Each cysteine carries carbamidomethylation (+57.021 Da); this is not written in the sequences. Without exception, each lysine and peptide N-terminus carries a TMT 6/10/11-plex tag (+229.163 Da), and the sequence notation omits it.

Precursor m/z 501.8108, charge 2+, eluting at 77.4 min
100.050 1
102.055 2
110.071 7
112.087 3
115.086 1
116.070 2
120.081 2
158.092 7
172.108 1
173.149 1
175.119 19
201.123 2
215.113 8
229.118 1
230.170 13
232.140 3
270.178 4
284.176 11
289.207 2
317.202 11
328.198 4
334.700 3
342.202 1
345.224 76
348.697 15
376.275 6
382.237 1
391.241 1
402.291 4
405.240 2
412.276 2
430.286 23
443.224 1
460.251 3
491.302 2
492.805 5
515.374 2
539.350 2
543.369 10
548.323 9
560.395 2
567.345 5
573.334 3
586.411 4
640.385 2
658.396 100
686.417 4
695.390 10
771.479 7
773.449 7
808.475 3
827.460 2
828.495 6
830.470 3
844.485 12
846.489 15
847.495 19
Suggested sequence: SLLDIGR - firm, 98%
Mods: only the fixed ones
Molecular formula: C41[13C]4H80N11[15N]O13
Calculated mass: 1001.6072 Da
Intensity explained: 68%
Cleavages seen: 6 of 6
Observed mass: 1001.607 Da
Fragment ions: 175.119 y1 +R, 232.140 y2 +G, 345.224 y3 +I, 460.251 y4 +D, 573.334 y5 +L, 686.417 y6 +L, 317.202 b1 +S, 430.286 b2 +L, 543.369 b3 +L, 658.396 b4 +D, 771.479 b5 +I, 828.495 b6 +G, 158.092 y1-NH3, 215.113 y2-NH3, 328.198 y3-NH3, 443.224 y4-NH3, 412.276 b2-H2O, 640.385 b4-H2O, 289.207 a1, 402.291 a2, 515.374 a3, 492.805 parent-H2O²⁺, 201.123 internal LD-CO, 229.118 internal LD, 342.202 internal LLD, 112.087 immonium R-NH3, 230.170 cleaved tag
Probable co-eluting peptide: SLHELFGDK (3+, m/z 501.96): 376.275 y1, 491.302 y2, 548.323 y3, 567.345 b3, 695.390 y4, 808.475 y5

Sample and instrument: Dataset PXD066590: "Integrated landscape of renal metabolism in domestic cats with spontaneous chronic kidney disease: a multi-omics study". Origin (species): Felis catus. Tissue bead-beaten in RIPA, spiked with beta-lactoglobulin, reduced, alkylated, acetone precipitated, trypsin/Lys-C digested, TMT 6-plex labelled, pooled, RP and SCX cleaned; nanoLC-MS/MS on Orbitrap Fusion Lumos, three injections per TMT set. Cleavage enzyme: trypsin. Analysis was carried out on Orbitrap Fusion Lumos.